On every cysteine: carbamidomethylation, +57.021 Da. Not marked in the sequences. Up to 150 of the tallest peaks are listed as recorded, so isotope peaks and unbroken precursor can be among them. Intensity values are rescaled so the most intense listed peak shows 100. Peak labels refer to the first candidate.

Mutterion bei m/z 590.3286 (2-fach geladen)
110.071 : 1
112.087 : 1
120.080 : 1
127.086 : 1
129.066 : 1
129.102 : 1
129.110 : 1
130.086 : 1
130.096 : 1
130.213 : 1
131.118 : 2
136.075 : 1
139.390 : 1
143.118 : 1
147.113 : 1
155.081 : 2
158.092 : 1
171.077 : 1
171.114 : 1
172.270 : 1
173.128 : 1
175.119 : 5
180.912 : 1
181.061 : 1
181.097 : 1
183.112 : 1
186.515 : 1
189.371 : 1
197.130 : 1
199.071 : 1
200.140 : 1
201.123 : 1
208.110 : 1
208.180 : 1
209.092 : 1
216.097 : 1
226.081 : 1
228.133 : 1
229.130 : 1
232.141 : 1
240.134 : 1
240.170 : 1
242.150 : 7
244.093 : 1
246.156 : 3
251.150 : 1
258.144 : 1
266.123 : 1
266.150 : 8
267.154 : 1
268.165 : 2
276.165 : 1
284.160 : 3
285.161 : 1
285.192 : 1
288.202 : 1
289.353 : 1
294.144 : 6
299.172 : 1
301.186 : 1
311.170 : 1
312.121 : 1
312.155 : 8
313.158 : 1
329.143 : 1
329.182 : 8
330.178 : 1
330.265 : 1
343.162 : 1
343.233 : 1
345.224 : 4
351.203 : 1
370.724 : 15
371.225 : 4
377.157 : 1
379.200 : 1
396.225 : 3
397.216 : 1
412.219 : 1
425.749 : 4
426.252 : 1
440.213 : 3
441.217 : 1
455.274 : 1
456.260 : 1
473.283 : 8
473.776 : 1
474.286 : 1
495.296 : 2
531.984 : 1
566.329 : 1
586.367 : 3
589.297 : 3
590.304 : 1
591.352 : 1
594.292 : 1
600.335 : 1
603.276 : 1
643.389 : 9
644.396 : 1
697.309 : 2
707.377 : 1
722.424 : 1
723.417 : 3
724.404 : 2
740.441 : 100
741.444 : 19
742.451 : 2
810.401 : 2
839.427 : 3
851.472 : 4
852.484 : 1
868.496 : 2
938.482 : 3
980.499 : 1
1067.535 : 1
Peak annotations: 175.119 [y1+], 246.156 [y2+], 345.224 [y3+], 473.283 [y4+], 586.367 [y5+], 643.389 [y6+], 740.441 [y7+], 370.724 [y7++], 868.496 [y8+], 199.071 [b2+], 312.155 [b3+], 440.213 [b4+], 594.292 [b6+], 707.377 [b7+], 158.092 [y1-NH3+], 229.130 [y2-NH3+], 455.274 [y4-H2O+], 456.260 [y4-NH3+], 723.417 [y7-NH3+], 851.472 [y8-NH3+], 181.061 [b2-H2O+], 294.144 [b3-H2O+], 171.077 [a2+], 284.160 [a3+], 412.219 [a4+], 127.086 [PG-CO internal], 143.118 [GL-CO internal], 155.081 [PG internal], 171.114 [GL internal], 173.128 [SL-CO internal], 183.112 [SL-H2O internal], 200.140 [QV-CO internal], 201.123 [SL internal], 228.133 [QV internal], 242.150 [LQ internal], 268.165 [PGL internal], 299.172 [GLQ internal], 311.170 [SLQ-H2O internal], 329.182 [SLQ internal], 396.225 [LQPG internal], 495.296 [PGLQV internal], 566.329 [PGLQVA internal], 112.087 [immonium R-NH3], 285.161 [a3+ isotope], 313.158 [b3+ isotope], 371.225 [y7++ isotope], 441.217 [b4+ isotope], 474.286 [y4+ isotope], 644.396 [y6+ isotope], 741.444 [y7+ isotope], 742.451 [y7+ 2nd isotope]
Candidates:
1) [-17.0265]-QSLQPGLQVAR	0.99
Mods: cyclisation to pyroglutamate on the N-terminus
Calculated monoisotopic mass: 1178.6408 Da
Cleavages seen: 9 of 10
Measured neutral mass: 1178.643 Da
Residues whose order the peaks leave open: Q1-S2

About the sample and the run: The material is from Homo sapiens. MS2 fragmentation method: HCD.